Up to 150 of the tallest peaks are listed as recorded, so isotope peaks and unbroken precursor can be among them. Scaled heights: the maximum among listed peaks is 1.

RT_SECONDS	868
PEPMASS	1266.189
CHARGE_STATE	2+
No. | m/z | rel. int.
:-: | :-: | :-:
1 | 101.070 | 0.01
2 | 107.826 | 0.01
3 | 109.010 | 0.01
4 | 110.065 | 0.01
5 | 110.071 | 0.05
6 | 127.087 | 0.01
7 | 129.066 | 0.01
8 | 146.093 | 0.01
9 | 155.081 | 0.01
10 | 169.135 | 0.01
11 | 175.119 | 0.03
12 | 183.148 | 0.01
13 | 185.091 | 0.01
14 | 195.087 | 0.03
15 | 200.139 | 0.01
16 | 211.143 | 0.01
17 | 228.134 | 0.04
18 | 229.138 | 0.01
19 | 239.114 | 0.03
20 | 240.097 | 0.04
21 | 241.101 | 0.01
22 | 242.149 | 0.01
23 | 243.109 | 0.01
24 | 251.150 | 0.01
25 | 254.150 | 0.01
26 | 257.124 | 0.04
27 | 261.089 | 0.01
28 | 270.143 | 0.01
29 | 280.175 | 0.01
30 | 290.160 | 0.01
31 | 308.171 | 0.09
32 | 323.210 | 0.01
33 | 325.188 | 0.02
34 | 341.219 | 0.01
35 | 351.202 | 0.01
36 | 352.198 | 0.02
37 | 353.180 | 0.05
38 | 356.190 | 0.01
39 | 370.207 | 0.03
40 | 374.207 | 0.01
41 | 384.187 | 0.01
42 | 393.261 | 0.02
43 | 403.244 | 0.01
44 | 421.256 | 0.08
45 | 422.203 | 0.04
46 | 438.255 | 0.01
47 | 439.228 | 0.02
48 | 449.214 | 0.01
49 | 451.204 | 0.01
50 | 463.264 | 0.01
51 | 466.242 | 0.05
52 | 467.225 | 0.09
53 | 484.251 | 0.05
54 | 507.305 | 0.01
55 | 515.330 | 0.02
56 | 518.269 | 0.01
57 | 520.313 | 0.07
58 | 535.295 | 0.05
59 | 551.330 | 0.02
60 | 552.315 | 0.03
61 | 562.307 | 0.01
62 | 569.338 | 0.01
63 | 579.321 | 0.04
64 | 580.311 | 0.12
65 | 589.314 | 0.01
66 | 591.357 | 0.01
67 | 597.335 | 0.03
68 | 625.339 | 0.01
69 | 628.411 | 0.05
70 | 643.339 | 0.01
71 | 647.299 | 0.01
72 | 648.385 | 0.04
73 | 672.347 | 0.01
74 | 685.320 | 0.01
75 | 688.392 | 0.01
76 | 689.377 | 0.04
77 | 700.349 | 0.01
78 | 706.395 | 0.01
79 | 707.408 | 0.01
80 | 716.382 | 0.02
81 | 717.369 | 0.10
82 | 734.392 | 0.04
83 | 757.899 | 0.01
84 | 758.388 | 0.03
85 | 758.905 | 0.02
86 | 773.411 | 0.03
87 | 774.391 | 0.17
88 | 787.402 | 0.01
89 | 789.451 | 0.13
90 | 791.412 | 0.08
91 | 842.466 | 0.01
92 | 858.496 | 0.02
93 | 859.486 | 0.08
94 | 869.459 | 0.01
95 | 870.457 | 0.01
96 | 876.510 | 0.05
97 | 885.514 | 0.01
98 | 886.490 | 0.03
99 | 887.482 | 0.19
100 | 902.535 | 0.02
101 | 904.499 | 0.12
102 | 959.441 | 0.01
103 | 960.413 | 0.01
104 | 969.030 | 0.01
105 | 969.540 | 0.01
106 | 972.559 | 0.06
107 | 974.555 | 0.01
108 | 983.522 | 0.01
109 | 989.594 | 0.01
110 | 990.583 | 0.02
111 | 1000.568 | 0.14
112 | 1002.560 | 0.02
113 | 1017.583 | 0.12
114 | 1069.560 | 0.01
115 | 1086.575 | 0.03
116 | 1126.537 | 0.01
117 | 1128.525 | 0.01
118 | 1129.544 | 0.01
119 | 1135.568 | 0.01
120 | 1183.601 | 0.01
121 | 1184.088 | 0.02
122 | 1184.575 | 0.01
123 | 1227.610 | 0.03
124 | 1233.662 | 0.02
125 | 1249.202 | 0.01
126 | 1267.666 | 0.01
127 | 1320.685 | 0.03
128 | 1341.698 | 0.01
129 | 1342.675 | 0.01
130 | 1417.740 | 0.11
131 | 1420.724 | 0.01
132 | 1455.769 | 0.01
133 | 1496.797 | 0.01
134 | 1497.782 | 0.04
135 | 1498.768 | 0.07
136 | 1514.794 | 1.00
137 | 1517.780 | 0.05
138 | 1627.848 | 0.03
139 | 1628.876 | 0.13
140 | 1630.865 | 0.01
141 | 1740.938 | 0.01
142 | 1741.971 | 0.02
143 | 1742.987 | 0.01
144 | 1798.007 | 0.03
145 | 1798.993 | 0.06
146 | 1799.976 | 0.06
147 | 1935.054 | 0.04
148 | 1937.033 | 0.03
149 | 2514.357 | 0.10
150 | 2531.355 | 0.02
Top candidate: QQLNIHGLLPPSFNSQEIQVLR - near certain, 99%
Elemental formula: C113H183N33O33; Explained intensity: 69%; Backbone bonds with an ion: 17 of 21; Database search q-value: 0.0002; Observed mass: 2530.363 Da; Residues whose order the peaks leave open: Q16-E17, Q19-L21
Ion assignments: 175.119 -> y1 +R | 515.330 -> y4 +QVL | 628.411 -> y5 +I | 885.514 -> y7 +QE | 972.559 -> y8 +S | 1086.575 -> y9 +N | 1233.662 -> y10 +F | 1320.685 -> y11 +S | 1417.740 -> y12 +P | 1514.794 -> y13 +P | 757.899 -> y13^2 | 1740.938 -> y15 +LL | 1798.007 -> y16 +G | 1935.054 -> y17 +H | 257.124 -> b2 +QQ | 370.207 -> b3 +L | 484.251 -> b4 +N | 597.335 -> b5 +I | 734.392 -> b6 +H | 791.412 -> b7 +G | 904.499 -> b8 +L | 1017.583 -> b9 +L | 1069.560 -> y9-NH3 | 1496.797 -> y13-H2O | 1497.782 -> y13-NH3 | 239.114 -> b2-H2O | 240.097 -> b2-NH3 | 352.198 -> b3-H2O | 353.180 -> b3-NH3 | 466.242 -> b4-H2O | 467.225 -> b4-NH3 | 579.321 -> b5-H2O | 580.311 -> b5-NH3 | 716.382 -> b6-H2O | 717.369 -> b6-NH3 | 773.411 -> b7-H2O | 774.391 -> b7-NH3 | 886.490 -> b8-H2O | 887.482 -> b8-NH3 | 1000.568 -> b9-NH3 | 1628.876 -> b15-H2O | 101.070 -> a1 | 569.338 -> a5 | 706.395 -> a6 | 876.510 -> a8 | 989.594 -> a9 | 2531.355 -> precursor | 183.148 -> internal-LP-CO | 185.091 -> internal-PS | 195.087 -> internal-HG | 200.139 -> internal-LN-CO | 211.143 -> internal-LP | 228.134 -> internal-LN | 242.149 -> internal-QL | 251.150 -> internal-IH | 308.171 -> internal-IHG | 341.219 -> internal-LNI | 356.190 -> internal-QLN | 421.256 -> internal-IHGL | 110.071 -> H immonium | 229.138 -> internal-LN M+1 | 241.101 -> b2-NH3 M+1

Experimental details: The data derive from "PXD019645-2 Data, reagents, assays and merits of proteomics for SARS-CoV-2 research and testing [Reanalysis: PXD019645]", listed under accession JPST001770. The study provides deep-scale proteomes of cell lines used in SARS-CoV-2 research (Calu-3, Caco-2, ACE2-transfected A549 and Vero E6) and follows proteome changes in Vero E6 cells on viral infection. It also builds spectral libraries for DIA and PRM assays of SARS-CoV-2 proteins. Cleavage enzyme: trypsin. These spectra were measured on Orbitrap Fusion Lumos.